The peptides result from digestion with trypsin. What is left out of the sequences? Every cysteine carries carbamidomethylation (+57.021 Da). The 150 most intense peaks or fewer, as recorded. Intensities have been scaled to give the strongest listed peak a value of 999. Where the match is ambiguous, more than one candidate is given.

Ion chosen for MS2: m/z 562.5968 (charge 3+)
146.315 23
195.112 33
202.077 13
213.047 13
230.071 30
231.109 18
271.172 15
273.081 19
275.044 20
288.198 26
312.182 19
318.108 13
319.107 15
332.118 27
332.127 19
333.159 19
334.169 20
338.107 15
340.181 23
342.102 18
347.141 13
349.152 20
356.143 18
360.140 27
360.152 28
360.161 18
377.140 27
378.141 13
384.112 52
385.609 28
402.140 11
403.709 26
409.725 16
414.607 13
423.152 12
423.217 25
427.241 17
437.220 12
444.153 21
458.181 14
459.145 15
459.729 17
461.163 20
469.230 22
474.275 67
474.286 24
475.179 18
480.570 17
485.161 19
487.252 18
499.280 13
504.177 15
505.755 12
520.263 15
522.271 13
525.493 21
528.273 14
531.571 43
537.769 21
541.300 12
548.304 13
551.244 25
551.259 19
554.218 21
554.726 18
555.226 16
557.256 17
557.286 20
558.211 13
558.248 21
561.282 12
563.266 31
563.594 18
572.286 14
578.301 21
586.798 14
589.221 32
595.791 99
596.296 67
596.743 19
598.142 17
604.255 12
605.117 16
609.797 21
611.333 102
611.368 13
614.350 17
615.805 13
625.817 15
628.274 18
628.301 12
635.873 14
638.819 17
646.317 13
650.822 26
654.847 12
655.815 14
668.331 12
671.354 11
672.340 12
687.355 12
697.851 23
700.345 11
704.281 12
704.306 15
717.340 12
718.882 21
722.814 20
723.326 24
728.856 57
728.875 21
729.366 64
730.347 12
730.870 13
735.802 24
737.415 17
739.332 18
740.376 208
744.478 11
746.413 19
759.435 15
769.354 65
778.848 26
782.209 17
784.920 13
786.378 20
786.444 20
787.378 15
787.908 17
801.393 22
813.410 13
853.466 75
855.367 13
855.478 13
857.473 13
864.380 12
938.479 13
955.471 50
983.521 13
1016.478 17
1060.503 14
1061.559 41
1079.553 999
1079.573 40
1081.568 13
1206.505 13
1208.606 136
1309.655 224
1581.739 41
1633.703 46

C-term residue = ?
The residue is arginine (R).

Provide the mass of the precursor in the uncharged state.
M = (m/z − 1.00728) × 3 = 1684.769 Da.

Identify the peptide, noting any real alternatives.
NDFTEPEIEHWIR [very high, 99%]

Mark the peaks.
288.198 = y2; 474.286 = y3; 611.333 = y4; 740.376 = y5; 853.466 = y6; 427.241 = y6 2+; 1079.573 = y8; 1208.606 = y9; 1309.655 = y10; 437.220 = y10 3+; 728.856 = y11 2+; 786.378 = y12 2+; 377.140 = b3; 704.281 = b6; 271.172 = y2-NH3; 1061.559 = y8-H2O; 595.791 = y9-H2O 2+; 646.317 = y10-H2O 2+; 213.047 = b2-NH3; 461.163 = b4-NH3; 589.221 = b5-H2O; 349.152 = a3; 356.143 = int(EPE); 469.230 = int(EPEI); 378.141 = b3 iso1; 596.296 = y9-H2O 2+ iso1